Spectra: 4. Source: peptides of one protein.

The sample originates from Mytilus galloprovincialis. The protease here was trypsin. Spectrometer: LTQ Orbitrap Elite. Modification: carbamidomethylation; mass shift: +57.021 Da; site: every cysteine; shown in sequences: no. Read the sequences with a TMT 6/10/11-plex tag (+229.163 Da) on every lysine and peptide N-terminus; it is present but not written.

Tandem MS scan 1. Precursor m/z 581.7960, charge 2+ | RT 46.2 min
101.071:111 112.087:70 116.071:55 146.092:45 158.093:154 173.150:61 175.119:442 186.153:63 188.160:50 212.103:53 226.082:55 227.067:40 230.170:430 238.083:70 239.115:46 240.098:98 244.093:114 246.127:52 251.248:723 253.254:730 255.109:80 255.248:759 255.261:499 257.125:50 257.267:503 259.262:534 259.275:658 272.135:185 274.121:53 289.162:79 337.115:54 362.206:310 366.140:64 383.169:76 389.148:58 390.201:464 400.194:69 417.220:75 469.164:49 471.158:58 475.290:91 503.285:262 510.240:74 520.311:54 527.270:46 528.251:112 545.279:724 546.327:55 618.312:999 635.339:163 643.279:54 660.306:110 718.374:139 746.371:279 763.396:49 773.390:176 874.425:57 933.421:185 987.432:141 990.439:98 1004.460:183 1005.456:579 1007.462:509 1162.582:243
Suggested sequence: CLDQQNR
Match confidence: secure
Close rivals: none
Identified fragments: 101.071: Q immonium, 112.087: R-17 immonium, 158.093: y1-17, 175.119: y1, 230.170: tag ion, 272.135: y2-17, 289.162: y2, 362.206: a1, 390.201: b1, 400.194: y3-17, 417.220: y3, 475.290: a2, 503.285: b2, 527.270: y4-18, 528.251: y4-17, 545.279: y4, 618.312: b3, 643.279: y5-17, 660.306: y5, 718.374: a4, 746.371: b4, 773.390: y6, 874.425: b5, 1162.582: p

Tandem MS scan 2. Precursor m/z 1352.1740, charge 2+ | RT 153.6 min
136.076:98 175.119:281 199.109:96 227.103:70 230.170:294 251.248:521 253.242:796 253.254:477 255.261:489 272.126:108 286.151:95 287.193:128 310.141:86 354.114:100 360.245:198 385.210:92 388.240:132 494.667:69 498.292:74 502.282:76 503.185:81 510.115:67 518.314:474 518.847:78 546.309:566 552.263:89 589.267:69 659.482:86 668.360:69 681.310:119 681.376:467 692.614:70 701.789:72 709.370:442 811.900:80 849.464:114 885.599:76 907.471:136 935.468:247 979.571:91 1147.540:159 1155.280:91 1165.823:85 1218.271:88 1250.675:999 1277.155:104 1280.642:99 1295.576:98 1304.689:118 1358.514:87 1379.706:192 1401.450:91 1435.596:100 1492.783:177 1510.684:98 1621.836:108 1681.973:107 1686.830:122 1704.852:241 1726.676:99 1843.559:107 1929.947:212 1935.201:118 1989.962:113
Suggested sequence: GTGTYPEM[+15.9949]EIEPSSLLSLSYQR
Match confidence: secure
Close rivals: none
Identified fragments: 136.076: Y immonium, 175.119: y1, 230.170: tag ion, 272.126: int(PSS), 286.151: y2-17, 287.193: b1, 360.245: a2, 385.210: int(PSSL), 388.240: b2, 498.292: int(PSSLL), 503.185: int(PEM[+15.9949]E), 518.314: a4, 546.309: b4, 681.376: a5, 709.370: b5, 907.471: a7, 935.468: b7, 979.571: y8, 1147.540: b9-64, 1250.675: y11, 1379.706: y12, 1492.783: y13, 1621.836: y14

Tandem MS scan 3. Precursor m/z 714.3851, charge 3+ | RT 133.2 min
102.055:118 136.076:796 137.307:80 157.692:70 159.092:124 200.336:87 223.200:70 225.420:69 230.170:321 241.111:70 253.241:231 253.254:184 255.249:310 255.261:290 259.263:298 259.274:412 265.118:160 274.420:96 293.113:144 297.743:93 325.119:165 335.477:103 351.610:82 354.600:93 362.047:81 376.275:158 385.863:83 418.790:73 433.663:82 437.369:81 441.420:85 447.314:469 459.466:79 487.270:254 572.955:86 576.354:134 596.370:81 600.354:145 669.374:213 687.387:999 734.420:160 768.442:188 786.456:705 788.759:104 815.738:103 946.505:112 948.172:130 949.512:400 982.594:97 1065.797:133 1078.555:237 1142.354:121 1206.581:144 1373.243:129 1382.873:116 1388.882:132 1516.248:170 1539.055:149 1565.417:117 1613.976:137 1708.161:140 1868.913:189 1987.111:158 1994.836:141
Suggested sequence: EQLSVYEELSGTEAK
Match confidence: secure
Close rivals: none
Identified fragments: 102.055: E immonium, 136.076: Y immonium, 230.170: tag ion, 265.118: int(YE-28), 293.113: int(YE), 376.275: y1, 447.314: y2, 487.270: b2, 576.354: y3, 600.354: b3, 669.374: b4-18, 687.387: b4, 734.420: y5, 768.442: b5-18, 786.456: b5, 949.512: b6, 1078.555: b7

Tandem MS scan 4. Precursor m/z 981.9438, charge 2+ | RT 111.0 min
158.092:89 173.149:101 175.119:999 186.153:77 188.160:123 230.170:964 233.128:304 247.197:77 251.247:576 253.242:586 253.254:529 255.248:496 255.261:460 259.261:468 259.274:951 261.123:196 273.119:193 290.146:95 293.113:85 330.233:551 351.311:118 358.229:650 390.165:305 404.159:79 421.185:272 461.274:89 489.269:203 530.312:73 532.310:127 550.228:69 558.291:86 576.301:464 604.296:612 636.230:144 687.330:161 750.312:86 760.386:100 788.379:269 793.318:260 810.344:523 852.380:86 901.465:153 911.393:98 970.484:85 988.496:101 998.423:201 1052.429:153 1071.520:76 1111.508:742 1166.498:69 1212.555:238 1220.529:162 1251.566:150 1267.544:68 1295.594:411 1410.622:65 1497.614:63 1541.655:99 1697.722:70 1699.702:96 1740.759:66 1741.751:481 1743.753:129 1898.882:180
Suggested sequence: QMDM[+15.9949]TLSTPYEMDR
Match confidence: secure
Close rivals: none
Identified fragments: 158.092: y1-17, 175.119: y1, 230.170: tag ion, 273.119: y2-17, 290.146: y2, 330.233: a1, 358.229: b1, 390.165: int(PYE), 404.159: y3-17, 421.185: y3, 461.274: a2, 489.269: b2, 550.228: y4, 576.301: a3, 604.296: b3, 636.230: int(PYEMD), 687.330: b4-64, 788.379: b5-64, 793.318: y6-17, 810.344: y6, 852.380: b5, 901.465: b6-64, 911.393: y7, 988.496: b7-64, 998.423: y8, 1111.508: y9, 1212.555: y10, 1295.594: y11-64, 1410.622: y12-64, 1541.655: y13-64

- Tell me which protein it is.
  Vitellogenin (MGAL_10B083961, A0A8B6F3S5).